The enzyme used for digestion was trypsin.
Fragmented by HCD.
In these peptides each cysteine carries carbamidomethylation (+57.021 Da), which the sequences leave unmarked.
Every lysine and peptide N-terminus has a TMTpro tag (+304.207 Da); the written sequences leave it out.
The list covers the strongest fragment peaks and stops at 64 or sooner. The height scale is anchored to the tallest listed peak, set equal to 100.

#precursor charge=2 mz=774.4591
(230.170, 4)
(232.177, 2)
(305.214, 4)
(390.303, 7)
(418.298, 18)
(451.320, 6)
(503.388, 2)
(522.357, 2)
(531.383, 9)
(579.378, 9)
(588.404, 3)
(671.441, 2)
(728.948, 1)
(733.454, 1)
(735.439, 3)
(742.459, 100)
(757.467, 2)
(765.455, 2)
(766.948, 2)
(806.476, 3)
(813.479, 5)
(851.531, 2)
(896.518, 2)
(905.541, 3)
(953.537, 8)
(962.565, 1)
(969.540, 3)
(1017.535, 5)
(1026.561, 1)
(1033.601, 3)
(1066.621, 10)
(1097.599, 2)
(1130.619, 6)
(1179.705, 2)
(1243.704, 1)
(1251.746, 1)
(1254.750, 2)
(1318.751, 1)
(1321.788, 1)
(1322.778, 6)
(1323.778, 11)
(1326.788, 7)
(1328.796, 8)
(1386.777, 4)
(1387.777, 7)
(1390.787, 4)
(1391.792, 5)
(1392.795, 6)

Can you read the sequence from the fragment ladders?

The precursor at m/z 774.4591 with charge 2+ has a neutral mass of 1546.904 Da.

Starting from water plus a proton (19.018), the y series reads from the C-terminus:
y1 451.320: +432.302 = K(+304.21)
y2 522.357: +71.037 = A
y3 579.378: +57.021 = G
y5 813.479: +234.101 = possibly A + Y, or F + S, or H + P
y7 1017.535: +204.056 = possibly G + M(+15.99)
y8 1130.619: +113.084 = L/I
Final y -> MH+: 417.29 = L/I with the terminal +304.21

The b ladder begins at 1.007 (a proton) and is read from the N-terminus:
b1 418.298: +417.291 = L/I with the terminal +304.21
b2 531.383: +113.085 = L/I
b3 588.404: +57.021 = G
b4 735.439: +147.035 = M(+15.99)
b5 806.476: +71.037 = A
b6 969.540: +163.064 = Y
b7 1026.561: +57.021 = G
b8 1097.599: +71.038 = A
Beyond the last b ion, up to the whole peptide (MH+, less water): 432.30 = K(+304.21)

The spectrum is assigned to IIGM[Oxidation]AYGAK, calculated mass 1546.904 Da. These steps cannot tell L from I.

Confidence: secure, 99%
What each peak is:
y1+ 451.320
y2+ 522.357
y3+ 579.378
y5+ 813.479
y7+ 1017.535
y8+ 1130.619
b1+ 418.298
b2+ 531.383
b3+ 588.404
b4+ 735.439
b5+ 806.476
b6+ 969.540
b7+ 1026.561
b8+ 1097.599
y6-CH4SO+ 896.518
y7-CH4SO+ 953.537
y8-CH4SO+ 1066.621
b4-CH4SO+ 671.441
b6-CH4SO+ 905.541
b7-CH4SO+ 962.565
b8-CH4SO+ 1033.601
a1+ 390.303
a2+ 503.388
precursor-CH4SO++ 742.459
precursor-H2O++ 765.455
whole tag 305.214